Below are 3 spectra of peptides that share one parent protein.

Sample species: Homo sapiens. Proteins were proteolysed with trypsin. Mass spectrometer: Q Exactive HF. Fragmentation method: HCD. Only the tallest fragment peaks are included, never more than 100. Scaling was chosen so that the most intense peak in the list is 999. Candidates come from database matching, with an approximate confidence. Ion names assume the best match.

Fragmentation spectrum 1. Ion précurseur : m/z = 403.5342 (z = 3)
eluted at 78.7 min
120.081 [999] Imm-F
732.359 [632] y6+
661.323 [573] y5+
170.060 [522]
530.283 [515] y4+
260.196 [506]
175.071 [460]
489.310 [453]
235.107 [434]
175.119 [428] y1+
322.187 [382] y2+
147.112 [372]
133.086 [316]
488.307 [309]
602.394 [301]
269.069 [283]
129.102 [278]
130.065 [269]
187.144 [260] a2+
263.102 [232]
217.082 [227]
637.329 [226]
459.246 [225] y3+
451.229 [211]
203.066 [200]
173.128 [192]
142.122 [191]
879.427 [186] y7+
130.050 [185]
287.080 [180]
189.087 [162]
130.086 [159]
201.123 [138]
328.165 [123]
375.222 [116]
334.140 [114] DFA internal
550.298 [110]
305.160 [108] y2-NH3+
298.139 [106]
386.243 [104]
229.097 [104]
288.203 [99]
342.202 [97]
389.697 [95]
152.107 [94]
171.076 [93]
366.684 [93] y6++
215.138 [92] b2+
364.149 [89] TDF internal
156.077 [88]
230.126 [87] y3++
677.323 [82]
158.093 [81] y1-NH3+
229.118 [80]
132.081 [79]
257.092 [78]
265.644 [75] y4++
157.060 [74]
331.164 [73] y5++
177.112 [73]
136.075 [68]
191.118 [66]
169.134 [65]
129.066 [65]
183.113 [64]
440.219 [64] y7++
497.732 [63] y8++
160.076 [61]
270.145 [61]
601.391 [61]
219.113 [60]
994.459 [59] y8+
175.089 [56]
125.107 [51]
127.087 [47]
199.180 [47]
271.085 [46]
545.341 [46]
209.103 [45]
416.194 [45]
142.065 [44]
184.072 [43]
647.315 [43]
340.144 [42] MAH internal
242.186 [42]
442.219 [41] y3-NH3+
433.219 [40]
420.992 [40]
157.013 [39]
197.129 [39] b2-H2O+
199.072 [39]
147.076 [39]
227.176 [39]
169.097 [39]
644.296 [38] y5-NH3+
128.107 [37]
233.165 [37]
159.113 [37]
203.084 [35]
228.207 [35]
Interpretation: LTDFAMAHFR 99%

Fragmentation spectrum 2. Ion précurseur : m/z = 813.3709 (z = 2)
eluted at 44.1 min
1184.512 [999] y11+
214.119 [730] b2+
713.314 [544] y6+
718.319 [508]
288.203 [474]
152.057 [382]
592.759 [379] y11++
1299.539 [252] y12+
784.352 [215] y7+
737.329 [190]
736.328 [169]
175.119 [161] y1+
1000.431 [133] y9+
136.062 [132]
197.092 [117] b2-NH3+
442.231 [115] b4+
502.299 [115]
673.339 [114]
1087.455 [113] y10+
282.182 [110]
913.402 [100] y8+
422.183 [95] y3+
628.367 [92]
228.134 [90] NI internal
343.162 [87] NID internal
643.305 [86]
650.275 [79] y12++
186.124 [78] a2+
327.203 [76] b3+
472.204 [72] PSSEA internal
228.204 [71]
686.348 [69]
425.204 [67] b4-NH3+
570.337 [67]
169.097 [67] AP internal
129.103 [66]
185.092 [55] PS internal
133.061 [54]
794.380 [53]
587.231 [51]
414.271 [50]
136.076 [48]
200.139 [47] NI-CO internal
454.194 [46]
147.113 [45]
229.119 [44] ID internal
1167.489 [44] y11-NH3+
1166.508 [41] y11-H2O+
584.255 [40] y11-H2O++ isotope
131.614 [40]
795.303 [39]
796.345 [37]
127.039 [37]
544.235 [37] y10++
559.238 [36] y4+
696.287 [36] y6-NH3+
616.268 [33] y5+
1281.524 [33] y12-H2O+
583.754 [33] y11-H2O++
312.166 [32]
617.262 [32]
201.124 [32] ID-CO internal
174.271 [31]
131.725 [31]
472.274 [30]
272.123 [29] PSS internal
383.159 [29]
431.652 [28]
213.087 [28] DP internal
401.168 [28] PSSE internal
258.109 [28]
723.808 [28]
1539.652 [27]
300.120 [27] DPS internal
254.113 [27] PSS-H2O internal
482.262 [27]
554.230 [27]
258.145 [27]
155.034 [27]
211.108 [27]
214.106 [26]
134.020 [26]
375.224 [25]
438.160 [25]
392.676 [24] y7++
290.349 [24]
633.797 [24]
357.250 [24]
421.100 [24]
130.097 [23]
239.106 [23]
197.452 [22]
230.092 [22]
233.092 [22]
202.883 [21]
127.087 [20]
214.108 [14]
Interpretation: VNIDPSSEAPGHSC(+57.02)R 99%

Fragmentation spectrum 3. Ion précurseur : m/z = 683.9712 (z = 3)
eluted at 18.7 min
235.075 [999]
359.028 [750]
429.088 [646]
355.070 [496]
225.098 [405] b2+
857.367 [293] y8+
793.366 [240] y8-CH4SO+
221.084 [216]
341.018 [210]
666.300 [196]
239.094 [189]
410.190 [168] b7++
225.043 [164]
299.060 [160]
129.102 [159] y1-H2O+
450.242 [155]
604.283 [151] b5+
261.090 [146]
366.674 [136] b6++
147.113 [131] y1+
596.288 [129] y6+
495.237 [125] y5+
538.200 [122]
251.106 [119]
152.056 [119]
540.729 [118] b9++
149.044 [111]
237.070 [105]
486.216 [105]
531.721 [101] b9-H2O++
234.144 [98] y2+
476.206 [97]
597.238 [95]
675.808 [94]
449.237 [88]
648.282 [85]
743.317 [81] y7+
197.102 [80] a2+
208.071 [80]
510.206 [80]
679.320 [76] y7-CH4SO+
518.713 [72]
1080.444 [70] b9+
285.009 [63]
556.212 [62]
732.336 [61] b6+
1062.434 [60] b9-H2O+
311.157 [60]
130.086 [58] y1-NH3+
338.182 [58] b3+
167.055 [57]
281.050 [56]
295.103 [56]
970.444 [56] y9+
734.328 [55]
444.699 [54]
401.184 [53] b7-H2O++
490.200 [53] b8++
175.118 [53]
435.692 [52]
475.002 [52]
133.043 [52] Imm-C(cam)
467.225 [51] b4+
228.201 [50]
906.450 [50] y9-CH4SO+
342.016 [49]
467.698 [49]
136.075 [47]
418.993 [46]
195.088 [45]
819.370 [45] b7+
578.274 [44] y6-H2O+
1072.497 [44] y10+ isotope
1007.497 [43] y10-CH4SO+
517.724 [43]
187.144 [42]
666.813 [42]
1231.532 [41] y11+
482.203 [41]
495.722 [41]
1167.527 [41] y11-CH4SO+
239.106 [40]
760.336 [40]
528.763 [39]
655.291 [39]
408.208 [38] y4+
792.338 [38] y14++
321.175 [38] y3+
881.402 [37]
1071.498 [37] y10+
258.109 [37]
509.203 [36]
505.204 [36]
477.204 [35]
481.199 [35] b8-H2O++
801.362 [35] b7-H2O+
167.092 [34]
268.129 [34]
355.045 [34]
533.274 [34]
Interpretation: SHLEHQSC(+57.02)TINM(+15.99)TSSSSK 99%

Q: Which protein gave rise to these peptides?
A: Interleukin-1 receptor-associated kinase 3 (IRAK3, Q9Y616).

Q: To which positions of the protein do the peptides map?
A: LTDFAMAHFR (309-318), SHLEHQSCTINMTSSSSK (319-336), VNIDPSSEAPGHSCR (559-573).

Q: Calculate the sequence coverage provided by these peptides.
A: Covered residues: 43/596 (7%).